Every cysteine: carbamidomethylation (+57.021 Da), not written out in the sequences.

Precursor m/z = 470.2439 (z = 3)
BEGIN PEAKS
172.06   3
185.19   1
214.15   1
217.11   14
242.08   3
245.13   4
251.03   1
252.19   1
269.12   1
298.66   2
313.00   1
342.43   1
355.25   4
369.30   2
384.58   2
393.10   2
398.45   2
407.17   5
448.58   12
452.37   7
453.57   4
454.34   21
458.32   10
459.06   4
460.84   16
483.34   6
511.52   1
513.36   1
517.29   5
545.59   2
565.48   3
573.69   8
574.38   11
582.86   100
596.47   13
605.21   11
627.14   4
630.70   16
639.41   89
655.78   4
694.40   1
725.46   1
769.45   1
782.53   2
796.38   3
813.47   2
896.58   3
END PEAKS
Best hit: MLMHNGEINTIK[+8.0142]
How sure: very strong, 99%
PTMs: a heavy SILAC label on K12
Molecular formula: C53[13C]6H101N15[15N]2O18S2
Calculated mass: 1407.7094 Da
Precursor neutral mass: 1407.710 Da
Residues the ladder does not order: N9-K12
Peak assignments:
BEGIN PEAKS
172.06   3 "?"
185.19   1 "?"
214.15   1 "?"
217.11   14 "a2"
242.08   3 "?"
245.13   4 "b2"
251.03   1 "?"
252.19   1 "?"
269.12   1 "?"
298.66   2 "?"
313.00   1 "?"
342.43   1 "?"
355.25   4 "?"
369.30   2 "?"
384.58   2 "?"
393.10   2 "?"
398.45   2 "?"
407.17   5 "b7²⁺"
448.58   12 "y8²⁺"
452.37   7 "?"
453.57   4 "?"
454.34   21 "?"
458.32   10 "?"
459.06   4 "?"
460.84   16 "?"
483.34   6 "y4"
511.52   1 "?"
513.36   1 "?"
517.29   5 "y9²⁺"
545.59   2 "?"
565.48   3 "?"
573.69   8 "?"
574.38   11 "?"
582.86   100 "y10²⁺"
596.47   13 "y5"
605.21   11 "?"
627.14   4 "b5"
630.70   16 "y11-H2O²⁺ or y11-NH3²⁺"
639.41   89 "y11²⁺"
655.78   4 "?"
694.40   1 "?"
725.46   1 "y6"
769.45   1 "?"
782.53   2 "?"
796.38   3 "b7-NH3"
813.47   2 "b7"
896.58   3 "y8"
END PEAKS

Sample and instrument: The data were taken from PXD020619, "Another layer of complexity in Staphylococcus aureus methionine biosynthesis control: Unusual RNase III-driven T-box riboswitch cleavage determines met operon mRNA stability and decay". Source species: Staphylococcus aureus subsp. aureus str. Newman. Sample details: strain: Newman; material: cells; medium: chemically defined medium without methionine; treatment: methionine addition after methionine deprivation; dose: 10 mM methionine. Cleaved with trypsin. Low-resolution MS/MS; allow 0.5 m/z on fragment masses.